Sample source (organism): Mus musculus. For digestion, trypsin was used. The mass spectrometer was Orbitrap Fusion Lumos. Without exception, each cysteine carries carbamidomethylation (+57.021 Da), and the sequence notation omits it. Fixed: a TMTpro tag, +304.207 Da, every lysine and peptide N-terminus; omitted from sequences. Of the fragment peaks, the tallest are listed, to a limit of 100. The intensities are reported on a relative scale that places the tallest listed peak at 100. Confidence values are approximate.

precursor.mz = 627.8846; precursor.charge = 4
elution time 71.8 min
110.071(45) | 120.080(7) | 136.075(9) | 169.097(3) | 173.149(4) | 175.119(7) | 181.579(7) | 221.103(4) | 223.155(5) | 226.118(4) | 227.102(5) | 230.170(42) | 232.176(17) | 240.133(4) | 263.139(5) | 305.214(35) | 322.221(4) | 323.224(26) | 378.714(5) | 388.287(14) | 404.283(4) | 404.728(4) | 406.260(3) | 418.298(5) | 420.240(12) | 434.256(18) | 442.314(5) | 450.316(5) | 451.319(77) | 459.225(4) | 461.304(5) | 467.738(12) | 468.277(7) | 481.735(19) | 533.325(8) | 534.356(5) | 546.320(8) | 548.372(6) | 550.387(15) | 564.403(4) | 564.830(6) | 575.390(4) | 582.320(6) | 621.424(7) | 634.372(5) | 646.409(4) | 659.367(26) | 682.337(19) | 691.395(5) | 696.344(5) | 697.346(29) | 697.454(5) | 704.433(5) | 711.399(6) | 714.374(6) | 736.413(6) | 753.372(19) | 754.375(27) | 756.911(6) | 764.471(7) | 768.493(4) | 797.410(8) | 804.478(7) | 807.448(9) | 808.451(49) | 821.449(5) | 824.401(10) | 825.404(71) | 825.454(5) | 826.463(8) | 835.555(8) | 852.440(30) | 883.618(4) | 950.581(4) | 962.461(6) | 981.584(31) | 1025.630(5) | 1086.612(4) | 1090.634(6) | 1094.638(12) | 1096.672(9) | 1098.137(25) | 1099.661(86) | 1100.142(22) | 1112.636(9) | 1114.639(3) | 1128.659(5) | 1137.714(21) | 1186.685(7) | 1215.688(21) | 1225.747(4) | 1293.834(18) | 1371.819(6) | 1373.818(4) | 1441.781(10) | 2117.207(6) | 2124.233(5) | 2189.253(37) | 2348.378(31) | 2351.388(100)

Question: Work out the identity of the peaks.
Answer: Imm-F at 120.08 | intact tag at 305.21 | a_1 at 406.26 | b_1 at 434.26 | y_2++ at 442.31 | y_1 at 451.32 | b_4++ at 564.83 | b_8++ at 756.91 | y_8++ at 764.47 | y_2 at 883.62 | b_3 at 981.58 | b_4 at 1128.66 | b_5 at 1215.69 | y_6 at 1293.83 | b_7 at 1441.78

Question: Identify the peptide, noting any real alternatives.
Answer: EKDFSPEALKK
Chance of being right: 99%
Competing matches: none